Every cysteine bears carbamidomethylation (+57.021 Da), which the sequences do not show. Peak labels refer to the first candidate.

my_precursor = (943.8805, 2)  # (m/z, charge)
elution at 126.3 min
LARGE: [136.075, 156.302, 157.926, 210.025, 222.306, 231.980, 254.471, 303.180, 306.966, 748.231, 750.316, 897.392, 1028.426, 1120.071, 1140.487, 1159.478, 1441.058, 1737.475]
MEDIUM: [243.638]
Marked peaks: y3 +GAR 303.180; y7 750.316; y8 +F 897.392; y9 +M 1028.426; y10 +M 1159.478; imm Y 136.075
Putative peptide: TSNFDYMMFGTCEGAR [0.90]
PTMs: only the fixed ones
Formula: C79H115N21O27S3
Calculated monoisotopic mass: 1885.7433 Da
Share of listed intensity explained: 44%
Source protein: Uncharacterized protein (LtaPh_3021500, A0A640KTF1)
Species: Leishmania tarentolae
Stretches of unproven order: T1-Y6, G10-E13, G14-R16

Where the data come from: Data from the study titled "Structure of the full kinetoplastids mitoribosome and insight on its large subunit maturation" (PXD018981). Species listed for the study: Leishmania tarentolae and Trypanosoma cruzi cruzi. Proteolysis: trypsin. These are HCD spectra acquired on Q Exactive.